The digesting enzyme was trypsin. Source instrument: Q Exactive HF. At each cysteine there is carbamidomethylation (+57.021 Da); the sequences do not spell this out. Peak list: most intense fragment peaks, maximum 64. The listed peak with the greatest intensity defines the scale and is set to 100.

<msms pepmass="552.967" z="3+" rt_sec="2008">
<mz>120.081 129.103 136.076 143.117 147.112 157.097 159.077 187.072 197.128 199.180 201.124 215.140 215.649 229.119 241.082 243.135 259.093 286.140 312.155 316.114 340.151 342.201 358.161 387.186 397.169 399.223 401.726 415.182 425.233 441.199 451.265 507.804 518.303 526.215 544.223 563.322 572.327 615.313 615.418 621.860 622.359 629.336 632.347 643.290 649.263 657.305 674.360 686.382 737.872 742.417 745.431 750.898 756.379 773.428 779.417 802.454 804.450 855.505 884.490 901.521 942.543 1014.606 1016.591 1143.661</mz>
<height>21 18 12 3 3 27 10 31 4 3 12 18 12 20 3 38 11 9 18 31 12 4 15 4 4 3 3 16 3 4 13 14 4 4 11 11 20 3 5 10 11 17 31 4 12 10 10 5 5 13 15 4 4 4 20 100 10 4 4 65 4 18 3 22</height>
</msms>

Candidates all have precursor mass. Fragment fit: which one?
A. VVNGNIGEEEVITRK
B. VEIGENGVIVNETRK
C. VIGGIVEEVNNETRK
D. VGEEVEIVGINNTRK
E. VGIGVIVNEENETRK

Option D. Matched b and y fragment ions: 2 for A, 5 for B, 2 for C, 21 for D and 4 for E.

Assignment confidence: 99%
Annotation:
mz,ion
802.454,y7
901.521,y8
243.135,internal EI
632.347,y5
187.072,internal GE
316.114,internal GEE
157.097,b2
1143.661,y10
229.119,internal EV
779.417,y14^2
572.327,y10^2
129.103,a2
1014.606,y9
215.140,internal EI-CO
415.182,b4
358.161,internal EEV
745.431,y6
507.804,y9^2
451.265,y8^2
340.151,internal EEV-H2O
201.124,internal EV-CO
259.093,internal EE
563.322,y10-H2O^2
622.359,y11^2 isotope
159.077,internal GE-CO
621.860,y11^2
286.140,b3
686.382,y12^2
342.201,internal VEI
397.169,b4-H2O
884.490,y8-NH3
387.186,a4
643.290,b6
750.898,y13^2
756.379,b7
518.303,y4
401.726,y7^2
399.223,internal EIVG
615.313,y5-NH3
147.112,y1
241.082,internal EE-H2O